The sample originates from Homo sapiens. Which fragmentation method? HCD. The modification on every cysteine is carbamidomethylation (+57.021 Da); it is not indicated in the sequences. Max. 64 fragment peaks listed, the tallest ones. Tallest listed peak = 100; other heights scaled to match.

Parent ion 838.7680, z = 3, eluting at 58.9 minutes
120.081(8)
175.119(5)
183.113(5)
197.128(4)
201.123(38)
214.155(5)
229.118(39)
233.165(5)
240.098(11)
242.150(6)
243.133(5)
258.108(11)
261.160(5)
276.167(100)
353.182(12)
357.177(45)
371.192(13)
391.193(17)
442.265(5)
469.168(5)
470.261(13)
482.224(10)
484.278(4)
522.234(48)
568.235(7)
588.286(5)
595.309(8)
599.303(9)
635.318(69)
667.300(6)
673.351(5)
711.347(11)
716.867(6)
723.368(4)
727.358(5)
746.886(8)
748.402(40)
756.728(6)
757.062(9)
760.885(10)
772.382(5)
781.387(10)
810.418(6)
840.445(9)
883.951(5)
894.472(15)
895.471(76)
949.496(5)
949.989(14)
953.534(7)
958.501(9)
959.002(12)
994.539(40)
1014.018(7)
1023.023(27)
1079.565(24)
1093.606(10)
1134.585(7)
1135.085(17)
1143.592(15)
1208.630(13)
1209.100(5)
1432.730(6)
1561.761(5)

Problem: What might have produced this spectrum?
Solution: VEQLEQLIESHDVVFLLMDTR (0.99)

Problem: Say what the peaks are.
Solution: 276.17 (y2) | 895.47 (y7) | 635.32 (y5) | 522.23 (y4) | 357.18 (b3) | 994.54 (y8) | 748.40 (y6) | 229.12 (b2) | 201.12 (a2) | 1023.02 (y17 2+) | 1079.57 (y18 2+) | 1135.09 (y19-NH3 2+) | 391.19 (y3) | 1143.59 (y19 2+) | 894.47 (y15 2+) | 949.99 (y16-NH3 2+) | 1208.63 (y10) | 371.19 (int(EQL)) | 470.26 (b4) | 353.18 (int(EQL-H2O)) | 959.00 (y16 2+ M+1) | 711.35 (b12 2+) | 258.11 (int(EQ)) | 240.10 (int(EQ-H2O)) | 760.89 (b13 2+) | 781.39 (y13 2+) | 1093.61 (y9) | 840.45 (b7) | 958.50 (y16 2+) | 599.30 (b5) | 120.08 (Imm-F) | 1014.02 (y17-H2O 2+) | 1134.59 (y19-H2O 2+) | 953.53 (b8) | 242.15 (int(QL)) | 716.87 (y12 2+) | 810.42 (b14 2+) | 1432.73 (y12) | 243.13 (int(LE)) | 214.16 (int(QL-CO)) | 175.12 (y1) | 469.17 (int(ESHD)) | 233.17 (int(FL-CO)) | 673.35 (y11 2+) | 772.38 (y13-H2O 2+) | 727.36 (b6) | 949.50 (y16-H2O 2+) | 883.95 (b15 2+) | 261.16 (int(FL)) | 1561.76 (y13) | 442.27 (a4) | 484.28 (int(LEQL))